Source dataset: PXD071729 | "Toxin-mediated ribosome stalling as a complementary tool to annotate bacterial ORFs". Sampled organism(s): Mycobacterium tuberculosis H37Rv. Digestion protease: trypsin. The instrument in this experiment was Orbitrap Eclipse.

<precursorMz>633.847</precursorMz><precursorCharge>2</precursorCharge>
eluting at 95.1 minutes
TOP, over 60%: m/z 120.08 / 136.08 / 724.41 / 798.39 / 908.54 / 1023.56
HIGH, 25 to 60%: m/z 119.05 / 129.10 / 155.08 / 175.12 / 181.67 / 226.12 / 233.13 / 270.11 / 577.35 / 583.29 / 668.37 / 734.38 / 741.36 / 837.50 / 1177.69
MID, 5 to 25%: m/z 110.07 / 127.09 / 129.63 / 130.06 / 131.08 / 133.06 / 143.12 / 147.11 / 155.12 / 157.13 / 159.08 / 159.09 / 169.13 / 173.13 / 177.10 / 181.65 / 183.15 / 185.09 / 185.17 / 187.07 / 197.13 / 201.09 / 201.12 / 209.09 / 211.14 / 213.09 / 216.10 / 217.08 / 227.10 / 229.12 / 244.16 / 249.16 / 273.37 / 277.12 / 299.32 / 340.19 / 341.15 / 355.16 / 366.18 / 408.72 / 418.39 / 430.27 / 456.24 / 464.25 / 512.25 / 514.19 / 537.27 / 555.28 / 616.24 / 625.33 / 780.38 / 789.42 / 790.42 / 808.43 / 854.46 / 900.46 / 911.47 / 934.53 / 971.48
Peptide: DKDALFFALAR [very strong]
Molecular formula: C59H91N15O16; Share of listed intensity explained: 24%; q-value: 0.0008; Species: Mycobacterium tuberculosis; Stretches of unproven order: D1-K2, A8-A10
What each peak is:
- y1, 175.12
- y4, 430.27
- y6, 724.41
- y7, 837.50
- y8, 908.54
- y9, 1023.56
- b2-18, 226.12
- b2-17, 227.10
- b3-18, 341.15
- prec-17^2, 625.33
- immonium F, 120.08
Further peaks fit a co-eluting peptide: GTPLEGSAIYLGGTAAM(+15.99)FK, 3+, precursor 633.99. Ions: y1 147.11, b2 159.08, y4 512.25, b6 555.28, y5 583.29, y7 741.36, y8 798.39, y9 911.47